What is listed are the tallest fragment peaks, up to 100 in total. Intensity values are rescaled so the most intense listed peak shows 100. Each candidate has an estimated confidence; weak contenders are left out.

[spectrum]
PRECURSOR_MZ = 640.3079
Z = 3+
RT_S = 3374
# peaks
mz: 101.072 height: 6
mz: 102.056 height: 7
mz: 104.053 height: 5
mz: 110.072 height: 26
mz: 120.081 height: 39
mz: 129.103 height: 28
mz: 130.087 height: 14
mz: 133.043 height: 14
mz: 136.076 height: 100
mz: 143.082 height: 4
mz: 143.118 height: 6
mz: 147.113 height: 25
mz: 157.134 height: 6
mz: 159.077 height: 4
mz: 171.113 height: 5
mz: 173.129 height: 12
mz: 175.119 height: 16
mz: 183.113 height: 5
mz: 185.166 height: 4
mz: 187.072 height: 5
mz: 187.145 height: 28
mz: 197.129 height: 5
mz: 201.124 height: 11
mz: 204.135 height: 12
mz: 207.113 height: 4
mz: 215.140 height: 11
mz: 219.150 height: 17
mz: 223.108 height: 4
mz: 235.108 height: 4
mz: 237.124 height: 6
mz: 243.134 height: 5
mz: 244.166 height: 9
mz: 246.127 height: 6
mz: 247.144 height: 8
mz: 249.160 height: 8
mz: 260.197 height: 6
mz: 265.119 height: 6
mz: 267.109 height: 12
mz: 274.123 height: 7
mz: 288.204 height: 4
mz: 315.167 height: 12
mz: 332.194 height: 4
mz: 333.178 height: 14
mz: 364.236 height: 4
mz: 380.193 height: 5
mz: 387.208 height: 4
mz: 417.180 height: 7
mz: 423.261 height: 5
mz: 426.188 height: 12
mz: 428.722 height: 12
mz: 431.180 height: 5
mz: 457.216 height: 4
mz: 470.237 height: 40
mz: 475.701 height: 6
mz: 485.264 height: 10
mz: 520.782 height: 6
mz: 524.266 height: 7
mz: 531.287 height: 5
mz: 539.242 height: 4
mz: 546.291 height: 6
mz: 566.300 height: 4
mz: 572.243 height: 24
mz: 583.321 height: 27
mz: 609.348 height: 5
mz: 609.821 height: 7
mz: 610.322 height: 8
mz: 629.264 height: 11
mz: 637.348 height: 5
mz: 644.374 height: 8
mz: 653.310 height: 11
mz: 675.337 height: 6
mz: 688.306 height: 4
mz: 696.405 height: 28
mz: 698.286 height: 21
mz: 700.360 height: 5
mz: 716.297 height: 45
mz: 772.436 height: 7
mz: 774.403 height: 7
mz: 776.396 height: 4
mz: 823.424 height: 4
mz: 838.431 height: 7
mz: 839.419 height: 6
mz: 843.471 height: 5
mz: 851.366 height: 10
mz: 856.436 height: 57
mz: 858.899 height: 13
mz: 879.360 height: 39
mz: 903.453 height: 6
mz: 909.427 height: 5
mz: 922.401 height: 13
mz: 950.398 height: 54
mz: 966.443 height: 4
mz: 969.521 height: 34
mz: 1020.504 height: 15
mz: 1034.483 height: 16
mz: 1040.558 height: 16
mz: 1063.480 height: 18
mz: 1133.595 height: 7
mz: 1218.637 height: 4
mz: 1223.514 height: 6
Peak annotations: 147.11 -> y_1 +K, 204.14 -> y_2 +G, 333.18 -> y_3 +E, 470.24 -> y_4 +H, 583.32 -> y_5 +L, 696.41 -> y_6 +L, 856.44 -> y_7 +C(+57.02), 428.72 -> y_7++, 969.52 -> y_8 +L, 485.26 -> y_8++, 1040.56 -> y_9 +A, 520.78 -> y_9++, 457.22 -> b_4, 572.24 -> b_5 +N(+0.98), 629.26 -> b_6 +G, 716.30 -> b_7 +S, 879.36 -> b_8 +Y, 950.40 -> b_9 +A, 475.70 -> b_9++, 1063.48 -> b_10 +L, 1223.51 -> b_11 +C(+57.02), 129.10 -> y_1-H2O, 130.09 -> y_1-NH3, 315.17 -> y_3-H2O, 566.30 -> y_5-NH3, 838.43 -> y_7-H2O, 698.29 -> b_7-H2O, 431.18 -> b_8-H2O++, 688.31 -> a_7, 851.37 -> a_8, 922.40 -> a_9, 159.08 -> internal EG-CO, 187.07 -> internal EG, 207.11 -> internal YA-CO, 235.11 -> internal YA, 246.13 -> internal LC(+57.02)-CO, 267.11 -> internal HE, 274.12 -> internal LC(+57.02), 364.24 -> internal LLH, 380.19 -> internal LHE, 387.21 -> internal LC(+57.02)L, 524.27 -> internal C(+57.02)LLH, 102.06 -> E immonium, 110.07 -> H immonium, 133.04 -> C(cam) immonium, 136.08 -> Y immonium
Candidate: ARDNN(+0.98)GSYALC(+57.02)LLHEGK, 98%
PTMs: deamidation on N5 and carbamidomethylation on C11
Calculated mass: 1917.9003 Da
Error: +0.8 ppm
Share of listed intensity explained: 65%
Protein: Tyrosine-protein kinase SYK (SYK, P43405)
Residues: 196-212
Organism: Homo sapiens
Precursor neutral mass: 1917.902 Da

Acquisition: The analysed material came from Homo sapiens. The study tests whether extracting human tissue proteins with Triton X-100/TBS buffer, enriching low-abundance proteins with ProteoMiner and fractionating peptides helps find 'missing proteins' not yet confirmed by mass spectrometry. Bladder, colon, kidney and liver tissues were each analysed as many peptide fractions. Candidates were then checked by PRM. Sample details: material: bladder tissue; method: LC-MS/MS, Q Exactive HF. Proteins were proteolysed with trypsin. Precursors were fragmented using HCD.